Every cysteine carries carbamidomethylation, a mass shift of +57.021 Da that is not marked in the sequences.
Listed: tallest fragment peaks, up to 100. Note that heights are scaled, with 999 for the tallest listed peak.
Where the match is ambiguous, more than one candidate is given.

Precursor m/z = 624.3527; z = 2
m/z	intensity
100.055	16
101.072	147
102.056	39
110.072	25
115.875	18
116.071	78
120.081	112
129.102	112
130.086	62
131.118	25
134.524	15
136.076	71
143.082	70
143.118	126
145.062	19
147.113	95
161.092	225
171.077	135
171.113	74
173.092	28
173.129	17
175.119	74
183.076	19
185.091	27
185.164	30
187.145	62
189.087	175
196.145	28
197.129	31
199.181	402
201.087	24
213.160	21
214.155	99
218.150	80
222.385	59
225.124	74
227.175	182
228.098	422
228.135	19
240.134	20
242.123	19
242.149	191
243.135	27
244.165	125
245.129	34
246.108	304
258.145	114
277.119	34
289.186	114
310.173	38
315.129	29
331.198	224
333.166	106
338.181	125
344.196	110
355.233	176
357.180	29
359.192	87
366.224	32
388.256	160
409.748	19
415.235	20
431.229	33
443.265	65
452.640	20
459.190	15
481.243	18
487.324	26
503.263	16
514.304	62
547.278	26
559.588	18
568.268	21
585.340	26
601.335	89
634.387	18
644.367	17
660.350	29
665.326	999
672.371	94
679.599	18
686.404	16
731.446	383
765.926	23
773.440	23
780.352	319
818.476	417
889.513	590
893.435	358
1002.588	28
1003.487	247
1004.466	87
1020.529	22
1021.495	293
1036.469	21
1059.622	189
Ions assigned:
147.113: y1 +K
218.150: y2 +A
289.186: y3 +A
388.256: y4 +V
487.324: y5 +V
634.387: y6 +F
731.446: y7 +P
366.224: y7^2
818.476: y8 +S
889.513: y9 +A
1002.588: y10 +L
1059.622: y11 +G
189.087: b2 +TS
246.108: b3 +G
359.192: b4 +L
129.102: y1-H2O
130.086: y1-NH3
171.077: b2-H2O
228.098: b3-H2O
161.092: a2
331.198: a4
240.134: int SGL-H2O
242.149: int GLA
258.145: int SGL
344.196: int PFV
431.229: int SPFV
443.265: int PFVV
514.304: int PFVVA
585.340: int PFVVAA
120.081: Imm-F
Hits:
- TSGLASPFVVAAK, near certain, 99%
Elemental formula: C57H94N14O17 | Theoretical neutral mass: 1246.6921 Da | Matched intensity: 46% | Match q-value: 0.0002 | Neutral mass: 1246.691 Da | Stretches of unproven order: T1-S2

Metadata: organism=Sordaria macrospora. Conditions of this sample: material: mycelium; medium: biomalt maize medium (BMM), liquid; time: 3 days growth; extract: anti-TagRFP-T pulldown, in-gel tryptic digest. Enzyme used for proteolysis: trypsin. Which instrument? Q Exactive HF. Peaks come from MaxQuant's processed lists, in which most multiply charged fragments are given as 1+.